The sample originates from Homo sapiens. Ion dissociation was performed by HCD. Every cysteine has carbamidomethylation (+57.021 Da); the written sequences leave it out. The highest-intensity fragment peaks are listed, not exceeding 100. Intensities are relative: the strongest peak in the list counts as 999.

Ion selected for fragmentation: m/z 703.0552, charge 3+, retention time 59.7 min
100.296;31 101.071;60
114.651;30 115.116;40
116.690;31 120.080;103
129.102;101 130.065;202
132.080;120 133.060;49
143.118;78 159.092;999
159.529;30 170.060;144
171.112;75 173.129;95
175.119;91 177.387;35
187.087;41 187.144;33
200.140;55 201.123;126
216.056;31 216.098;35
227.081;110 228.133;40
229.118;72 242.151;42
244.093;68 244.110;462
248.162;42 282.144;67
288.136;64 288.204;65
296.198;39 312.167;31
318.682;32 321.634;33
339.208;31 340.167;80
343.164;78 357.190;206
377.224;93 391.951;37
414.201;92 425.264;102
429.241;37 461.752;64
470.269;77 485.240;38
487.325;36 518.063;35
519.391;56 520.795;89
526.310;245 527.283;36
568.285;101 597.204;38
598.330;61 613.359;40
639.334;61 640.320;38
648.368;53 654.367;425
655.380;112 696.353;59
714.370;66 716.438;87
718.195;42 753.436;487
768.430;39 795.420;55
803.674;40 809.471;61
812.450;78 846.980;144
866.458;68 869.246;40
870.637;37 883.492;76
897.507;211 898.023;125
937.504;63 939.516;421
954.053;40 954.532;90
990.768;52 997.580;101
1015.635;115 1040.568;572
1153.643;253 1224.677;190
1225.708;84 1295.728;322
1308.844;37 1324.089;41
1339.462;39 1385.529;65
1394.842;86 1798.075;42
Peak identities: 175.119 = y1+; 288.204 = y2+; 425.264 = y3+; 526.310 = y4+; 654.367 = y5+; 753.436 = y6+; 377.224 = y6++; 939.516 = y7+; 1040.568 = y8+; 520.795 = y8++; 1153.643 = y9+; 1224.677 = y10+; 1295.728 = y11+; 648.368 = y11++; 244.110 = b2+; 357.190 = b3+; 470.269 = b4+; 318.682 = y5-H2O++; 461.752 = y7-NH3++; 143.118 = int GL-CO; 171.112 = int GL; 200.140 = int QV-CO; 201.123 = int LD-CO; 216.098 = int DQ-CO; 228.133 = int QV; 229.118 = int LD; 242.151 = int VAA; 244.093 = int DQ; 288.136 = int TW; 343.164 = int DQV; 414.201 = int DQVA; 101.071 = immonium Q; 159.092 = immonium W
Best match: WGLLDQVAALTWVQTHIR
ID confidence: almost certain
Modified residues: none | Chemical formula: C98H151N27O25 | Calculated mass: 2106.1374 Da | Cleavages seen: 14 of 17 | From protein: Thyroglobulin (TG, P01266) | Residues: 2354-2371 | Organism: Homo sapiens | Residues whose order the peaks leave open: W1-G2, D5-V7